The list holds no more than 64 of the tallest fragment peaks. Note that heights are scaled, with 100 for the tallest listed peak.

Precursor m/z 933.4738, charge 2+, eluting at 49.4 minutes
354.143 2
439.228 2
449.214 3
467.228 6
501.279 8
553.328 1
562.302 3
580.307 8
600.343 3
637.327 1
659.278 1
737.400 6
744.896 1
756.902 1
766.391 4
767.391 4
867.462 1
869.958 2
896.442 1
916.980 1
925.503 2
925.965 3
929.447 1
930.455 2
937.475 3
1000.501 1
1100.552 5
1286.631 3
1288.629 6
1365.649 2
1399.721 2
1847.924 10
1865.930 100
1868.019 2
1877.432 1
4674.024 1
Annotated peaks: precursor (1865.930); b5 (580.307); y5 (501.279); y7 (737.400); b4 (467.228); y10 (1100.552); b6 (766.391); b5-H2O (562.302); y9 (937.475); y6 (600.343); b4-H2O (449.214); y11 (1286.631); b11 (1365.649); y12 (1399.721); a4 (439.228); b3 (354.143); y13²⁺ (756.902); b7 (929.447); b8 (1000.501)
Call: ESHLLWYAEHVPTGAR [near certain]
PTMs: none | Error: +5.9 ppm | Explained intensity: 80% | Bonds covered: 9 of 15 | Residues the ladder does not order: E1-H3, P12-R16

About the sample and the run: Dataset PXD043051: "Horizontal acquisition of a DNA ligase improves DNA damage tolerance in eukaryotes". organism=Adineta vaga. Sample details: material: whole animal soluble protein extract. Peptides were produced with trypsin as the protease. Instrument | timsTOF Pro.